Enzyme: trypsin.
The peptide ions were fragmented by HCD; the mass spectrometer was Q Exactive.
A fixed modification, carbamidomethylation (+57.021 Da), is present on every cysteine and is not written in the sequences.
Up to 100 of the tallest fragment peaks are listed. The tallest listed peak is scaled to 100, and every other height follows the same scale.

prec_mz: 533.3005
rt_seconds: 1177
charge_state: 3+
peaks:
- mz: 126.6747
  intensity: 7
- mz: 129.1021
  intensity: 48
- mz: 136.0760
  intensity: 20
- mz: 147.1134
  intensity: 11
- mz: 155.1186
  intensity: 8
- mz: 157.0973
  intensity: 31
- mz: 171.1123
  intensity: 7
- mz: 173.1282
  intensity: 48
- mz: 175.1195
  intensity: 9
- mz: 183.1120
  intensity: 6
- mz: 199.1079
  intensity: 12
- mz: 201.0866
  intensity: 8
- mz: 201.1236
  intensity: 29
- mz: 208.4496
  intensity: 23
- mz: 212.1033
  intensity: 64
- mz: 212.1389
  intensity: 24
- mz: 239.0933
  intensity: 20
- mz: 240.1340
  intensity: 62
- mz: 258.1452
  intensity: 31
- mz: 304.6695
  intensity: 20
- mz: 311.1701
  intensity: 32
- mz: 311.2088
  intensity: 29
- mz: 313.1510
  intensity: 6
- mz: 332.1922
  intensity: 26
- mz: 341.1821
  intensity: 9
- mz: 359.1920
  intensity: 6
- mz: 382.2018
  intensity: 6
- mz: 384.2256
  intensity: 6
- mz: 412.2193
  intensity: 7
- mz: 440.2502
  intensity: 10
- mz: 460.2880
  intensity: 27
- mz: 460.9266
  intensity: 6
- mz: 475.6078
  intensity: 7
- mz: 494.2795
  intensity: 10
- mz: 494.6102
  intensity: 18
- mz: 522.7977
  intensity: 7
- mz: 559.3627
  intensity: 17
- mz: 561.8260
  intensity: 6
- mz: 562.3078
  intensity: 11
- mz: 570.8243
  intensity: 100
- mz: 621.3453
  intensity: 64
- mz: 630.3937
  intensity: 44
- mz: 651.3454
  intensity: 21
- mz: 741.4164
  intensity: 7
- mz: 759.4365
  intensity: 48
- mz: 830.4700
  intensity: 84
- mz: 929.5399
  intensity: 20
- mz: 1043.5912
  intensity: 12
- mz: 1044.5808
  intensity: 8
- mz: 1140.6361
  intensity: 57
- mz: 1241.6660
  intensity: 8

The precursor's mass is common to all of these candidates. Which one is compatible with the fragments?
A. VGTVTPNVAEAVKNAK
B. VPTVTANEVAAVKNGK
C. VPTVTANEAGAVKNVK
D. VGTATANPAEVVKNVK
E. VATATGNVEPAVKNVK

A fits best. The counts of b and y ions that match are 14 for A, 1 for B, 1 for C, 3 for D and 2 for E.

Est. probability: 0.99
Peak labels: y1 (147.1134), y3 (332.1922), y4 (460.2880), y5 (559.3627), y6 (630.3937), y7 (759.4365), y8 (830.4700), y9 (929.5399), y10 (1043.5912), y11 (1140.6361), y11^2 (570.8243), y12^2 (621.3453), b2 (157.0973), b3 (258.1452), y2-NH3 (201.1236), y7-H2O (741.4164), y11-H2O^2 (561.8260), y11-NH3^2 (562.3078), b3-H2O (240.1340), b5-H2O (440.2502), b7-H2O (651.3454), a2 (129.1021), int(VA) (171.1123), int(TP) (199.1079), int(AE) (201.0866), int(PN) (212.1033), int(PNV) (311.1701), int(TPN) (313.1510), int(GTVT) (359.1920), int(VTPN) (412.2193)